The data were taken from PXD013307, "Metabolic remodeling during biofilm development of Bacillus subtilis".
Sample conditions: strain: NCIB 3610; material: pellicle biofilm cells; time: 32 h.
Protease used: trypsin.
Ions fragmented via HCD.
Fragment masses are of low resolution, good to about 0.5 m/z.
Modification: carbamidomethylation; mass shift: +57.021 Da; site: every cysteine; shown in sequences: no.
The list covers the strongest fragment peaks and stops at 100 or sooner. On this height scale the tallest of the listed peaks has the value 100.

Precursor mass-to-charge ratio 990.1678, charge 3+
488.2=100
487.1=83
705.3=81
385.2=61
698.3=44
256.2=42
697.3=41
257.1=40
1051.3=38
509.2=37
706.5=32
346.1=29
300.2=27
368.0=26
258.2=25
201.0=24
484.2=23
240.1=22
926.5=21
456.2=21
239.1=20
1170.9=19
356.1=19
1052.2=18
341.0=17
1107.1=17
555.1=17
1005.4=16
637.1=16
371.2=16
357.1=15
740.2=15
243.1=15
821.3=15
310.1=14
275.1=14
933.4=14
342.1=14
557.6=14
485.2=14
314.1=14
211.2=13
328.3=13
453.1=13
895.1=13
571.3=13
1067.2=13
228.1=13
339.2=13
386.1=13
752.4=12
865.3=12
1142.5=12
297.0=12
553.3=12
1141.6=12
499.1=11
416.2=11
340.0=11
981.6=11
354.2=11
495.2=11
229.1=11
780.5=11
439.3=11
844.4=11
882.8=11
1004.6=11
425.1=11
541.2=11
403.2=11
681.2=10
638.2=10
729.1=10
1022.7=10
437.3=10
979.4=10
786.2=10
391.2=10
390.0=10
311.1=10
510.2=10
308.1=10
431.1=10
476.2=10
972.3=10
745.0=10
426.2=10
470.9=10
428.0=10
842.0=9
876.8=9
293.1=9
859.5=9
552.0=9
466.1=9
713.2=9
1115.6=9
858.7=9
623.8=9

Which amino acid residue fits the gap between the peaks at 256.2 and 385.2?
That is a gap of 129.0, so it matches glutamate (E) (residue mass 129.0).

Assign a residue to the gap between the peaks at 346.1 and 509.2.
The gap is 163.1, which matches tyrosine (Y), residue mass 163.1.

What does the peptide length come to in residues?
Its length is 28 residues.

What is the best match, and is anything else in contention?
AIAEVQQQGGQAAFIDAEHALDPVYAQK
Match confidence: high

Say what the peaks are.
- y2, 275.1
- y3, 346.1
- y4, 509.2
- y6, 705.3
- y8, 933.4
- y9, 1004.6
- y10, 1141.6
- y19++, 1022.7
- y20++, 1051.3
- b3, 256.2
- b4, 385.2
- b5, 484.2
- a3, 228.1
- b4 13C, 386.1
- y4 13C, 510.2
- y6 13C, 706.5

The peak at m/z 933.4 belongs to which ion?
m/z 933.4 is labelled y8, which refers to the last 8 residues (LDPVYAQK), charge 1+.

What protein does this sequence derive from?
Protein RecA (recA, P16971), residues 77 to 104.

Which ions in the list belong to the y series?
y2, y3, y4, y6, y8, y9, y10, y19 and y20.